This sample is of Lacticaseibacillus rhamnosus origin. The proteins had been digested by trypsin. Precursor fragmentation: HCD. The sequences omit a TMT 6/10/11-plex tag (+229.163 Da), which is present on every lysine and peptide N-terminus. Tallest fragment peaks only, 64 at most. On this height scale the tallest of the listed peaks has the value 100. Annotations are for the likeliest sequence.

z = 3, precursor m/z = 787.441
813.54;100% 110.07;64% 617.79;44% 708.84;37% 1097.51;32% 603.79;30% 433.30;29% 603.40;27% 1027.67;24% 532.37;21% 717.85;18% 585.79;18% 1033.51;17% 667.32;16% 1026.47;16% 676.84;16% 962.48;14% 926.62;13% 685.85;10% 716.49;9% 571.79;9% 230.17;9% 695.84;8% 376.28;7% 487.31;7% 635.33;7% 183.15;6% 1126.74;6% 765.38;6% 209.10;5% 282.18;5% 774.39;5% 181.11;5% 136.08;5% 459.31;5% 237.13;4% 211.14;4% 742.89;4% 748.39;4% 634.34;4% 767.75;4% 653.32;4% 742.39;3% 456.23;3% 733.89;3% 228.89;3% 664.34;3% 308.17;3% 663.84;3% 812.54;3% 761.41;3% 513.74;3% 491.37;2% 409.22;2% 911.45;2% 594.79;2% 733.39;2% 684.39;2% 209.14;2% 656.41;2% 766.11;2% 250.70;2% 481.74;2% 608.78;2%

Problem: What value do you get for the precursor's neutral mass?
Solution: Using (m/z − 1.00728) × 3, the mass is 2359.301 Da.

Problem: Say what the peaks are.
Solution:
813.54 y6
110.07 H immonium
617.79 b9^2+
708.84 b11-H2O^2+
1097.51 b8
433.30 y2
603.40 y4
1027.67 y8
532.37 y3
717.85 b11^2+
1033.51 b8-CH4SO
667.32 b10^2+
1026.47 b7
962.48 b7-CH4SO
926.62 y7
716.49 y5
230.17 cleaved tag
376.28 y1
487.31 b3
183.15 internal LP-CO
1126.74 y9
765.38 b12-H2O^2+
209.10 internal AH
282.18 internal PIA
774.39 b12^2+
181.11 internal AH-CO
136.08 Y immonium
459.31 a3
237.13 internal HV
211.14 internal LP
748.39 b5
634.34 b4
308.17 internal AHV
409.22 internal AHVT
911.45 b6
684.39 b5-CH4SO
209.14 internal HV-CO
766.11 parent-CH4SO^3+
608.78 b9-H2O^2+

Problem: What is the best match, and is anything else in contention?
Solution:
- GTVM[+15.9949]NYDAHVTLPIAVGK, probability 0.99